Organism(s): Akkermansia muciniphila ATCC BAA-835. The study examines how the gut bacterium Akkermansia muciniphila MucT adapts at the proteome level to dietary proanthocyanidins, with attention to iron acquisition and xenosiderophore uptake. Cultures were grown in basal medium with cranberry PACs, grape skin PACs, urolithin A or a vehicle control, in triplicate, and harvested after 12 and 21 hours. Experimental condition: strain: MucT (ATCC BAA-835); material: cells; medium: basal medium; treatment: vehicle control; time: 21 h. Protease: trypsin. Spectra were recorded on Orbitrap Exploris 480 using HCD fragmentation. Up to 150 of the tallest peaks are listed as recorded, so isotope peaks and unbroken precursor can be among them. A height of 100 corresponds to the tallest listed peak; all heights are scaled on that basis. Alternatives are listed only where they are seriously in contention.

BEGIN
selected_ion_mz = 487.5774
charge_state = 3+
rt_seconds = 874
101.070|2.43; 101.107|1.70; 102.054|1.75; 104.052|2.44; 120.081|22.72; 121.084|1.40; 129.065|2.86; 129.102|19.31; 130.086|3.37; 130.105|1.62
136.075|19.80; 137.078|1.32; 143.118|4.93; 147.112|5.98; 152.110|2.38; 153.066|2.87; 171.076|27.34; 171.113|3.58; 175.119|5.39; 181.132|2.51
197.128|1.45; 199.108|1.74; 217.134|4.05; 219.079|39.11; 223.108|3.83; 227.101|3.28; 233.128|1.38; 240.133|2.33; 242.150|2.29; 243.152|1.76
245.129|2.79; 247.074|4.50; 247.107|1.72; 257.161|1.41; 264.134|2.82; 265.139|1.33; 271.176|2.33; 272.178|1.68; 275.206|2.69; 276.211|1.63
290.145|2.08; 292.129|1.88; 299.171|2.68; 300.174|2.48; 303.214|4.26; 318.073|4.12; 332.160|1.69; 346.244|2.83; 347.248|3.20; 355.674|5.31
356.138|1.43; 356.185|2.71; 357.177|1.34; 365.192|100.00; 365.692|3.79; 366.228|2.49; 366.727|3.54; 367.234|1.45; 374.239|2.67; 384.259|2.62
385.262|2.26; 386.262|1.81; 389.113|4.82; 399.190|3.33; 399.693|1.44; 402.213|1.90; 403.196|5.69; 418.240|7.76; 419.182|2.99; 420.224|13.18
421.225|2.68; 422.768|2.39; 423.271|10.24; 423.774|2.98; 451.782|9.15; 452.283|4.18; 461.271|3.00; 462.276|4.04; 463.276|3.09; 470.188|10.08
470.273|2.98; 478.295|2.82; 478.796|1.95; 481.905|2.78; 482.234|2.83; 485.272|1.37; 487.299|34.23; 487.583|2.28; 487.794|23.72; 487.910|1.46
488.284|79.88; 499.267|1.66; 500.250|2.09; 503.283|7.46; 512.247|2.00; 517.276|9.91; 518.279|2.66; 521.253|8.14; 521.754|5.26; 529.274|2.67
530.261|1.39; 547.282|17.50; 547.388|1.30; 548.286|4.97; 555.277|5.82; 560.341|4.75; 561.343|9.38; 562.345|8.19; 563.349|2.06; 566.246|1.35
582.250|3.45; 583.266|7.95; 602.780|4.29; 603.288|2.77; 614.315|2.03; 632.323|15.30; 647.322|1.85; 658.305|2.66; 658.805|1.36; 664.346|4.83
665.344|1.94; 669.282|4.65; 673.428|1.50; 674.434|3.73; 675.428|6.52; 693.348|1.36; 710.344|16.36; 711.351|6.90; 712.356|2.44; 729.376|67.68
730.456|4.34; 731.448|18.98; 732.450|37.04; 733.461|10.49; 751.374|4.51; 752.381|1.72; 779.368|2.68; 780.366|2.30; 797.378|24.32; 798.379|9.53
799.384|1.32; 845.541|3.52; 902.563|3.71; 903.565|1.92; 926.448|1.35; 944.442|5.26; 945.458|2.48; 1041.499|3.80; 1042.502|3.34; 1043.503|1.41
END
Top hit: KQYPFSYEDRK (confidence 99%)
Elemental formula: C67H97N17O20
Matched intensity: 29%
Bonds covered: 9 of 10
Species: Akkermansia muciniphila
Matched peaks: y1 = 147.112, y2 = 303.214, y2++ = 152.110, y3 = 418.240, y4 = 547.282, y5 = 710.344, y5++ = 355.674, y6 = 797.378, y6++ = 399.190, y7 = 944.442, y8 = 1041.499, y8++ = 521.253, y9++ = 602.780, b2 = 257.161, b3 = 420.224, b4 = 517.276, b5 = 664.346, b6 = 751.374, y1-H2O = 129.102, y1-NH3 = 130.086, y4-H2O = 529.274, y4-NH3 = 530.261, y6-H2O = 779.368, y8-H2O++ = 512.247, y10-NH3++ = 658.305, b2-NH3 = 240.133, b2-H2O++ = 120.081, b3-H2O = 402.213, b3-NH3 = 403.196, b4-H2O = 499.267, b4-NH3 = 500.250, b5-NH3 = 647.322, a1 = 101.107, parent-NH3+++ = 481.905, int. PFS = 332.160, immonium Q = 101.070, immonium E = 102.054, immonium Y = 136.075, y1-H2O iso1 = 130.105, immonium Y iso1 = 137.078, y6++ iso1 = 399.693, b3 iso1 = 421.225, parent-NH3+++ iso1 = 482.234, b4 iso1 = 518.279, y8++ iso1 = 521.754, y4 iso1 = 548.286, y10-NH3++ iso1 = 658.805, b5 iso1 = 665.344, y5 iso1 = 711.351, y5 iso2 = 712.356, b6 iso1 = 752.381, y6-H2O iso1 = 780.366, y6 iso1 = 798.379, y6 iso2 = 799.384, y8 iso1 = 1042.502, y8 iso2 = 1043.503
Probably co-isolated: AGLGLVDAKK (2+, m/z 486.30): b2 = 129.065, b3 = 242.150, y2 = 275.206, b4 = 299.171, y3 = 346.244, y4 = 461.271, y5 = 560.341